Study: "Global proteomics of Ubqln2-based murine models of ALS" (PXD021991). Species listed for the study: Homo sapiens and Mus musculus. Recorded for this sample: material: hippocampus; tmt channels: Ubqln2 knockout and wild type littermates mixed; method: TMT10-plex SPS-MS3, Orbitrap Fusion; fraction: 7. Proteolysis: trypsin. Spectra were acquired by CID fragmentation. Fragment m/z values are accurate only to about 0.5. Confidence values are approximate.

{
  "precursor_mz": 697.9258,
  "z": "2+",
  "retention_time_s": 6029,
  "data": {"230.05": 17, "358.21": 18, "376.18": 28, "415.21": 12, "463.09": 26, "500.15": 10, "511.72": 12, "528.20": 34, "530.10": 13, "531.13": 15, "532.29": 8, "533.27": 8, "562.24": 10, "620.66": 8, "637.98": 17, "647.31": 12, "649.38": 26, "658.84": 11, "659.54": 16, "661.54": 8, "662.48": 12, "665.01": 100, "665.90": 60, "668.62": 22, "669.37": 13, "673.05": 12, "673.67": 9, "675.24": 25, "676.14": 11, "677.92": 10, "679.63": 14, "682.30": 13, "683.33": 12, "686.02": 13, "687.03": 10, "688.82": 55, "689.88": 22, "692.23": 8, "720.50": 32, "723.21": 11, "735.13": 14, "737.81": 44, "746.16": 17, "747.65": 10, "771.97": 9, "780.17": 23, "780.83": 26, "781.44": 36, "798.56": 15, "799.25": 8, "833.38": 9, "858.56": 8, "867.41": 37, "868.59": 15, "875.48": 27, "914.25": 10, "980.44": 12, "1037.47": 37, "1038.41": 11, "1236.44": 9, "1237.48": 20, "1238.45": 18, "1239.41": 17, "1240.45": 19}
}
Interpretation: [TMT6plex]-QGLFASVSK[TMT6plex]
Posterior probability: 99%
Lower-ranked matches: none in contention
Formula: C58[13C]8H109N13[15N]2O17; Calculated mass: 1393.8335 Da; Share of listed intensity explained: 35%; Bond coverage: 8 of 8; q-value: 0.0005; Precursor neutral mass: 1393.837 Da; Order taken from the database: none
Fragment matches:
| m/z | ion |
|---|---|
| 358.21 | b1 |
| 376.18 | y1 |
| 415.21 | b2 |
| 463.09 | y2 |
| 500.15 | a3 |
| 528.20 | b3 |
| 562.24 | y3 |
| 649.38 | y4 |
| 675.24 | b4 |
| 676.14 | b4 isotope |
| 688.82 | prec-H2O++ |
| 720.50 | y5 |
| 746.16 | b5 |
| 833.38 | b6 |
| 867.41 | y6 |
| 868.59 | y6 isotope |
| 980.44 | y7 |
| 1037.47 | y8 |
| 1038.41 | y8 isotope |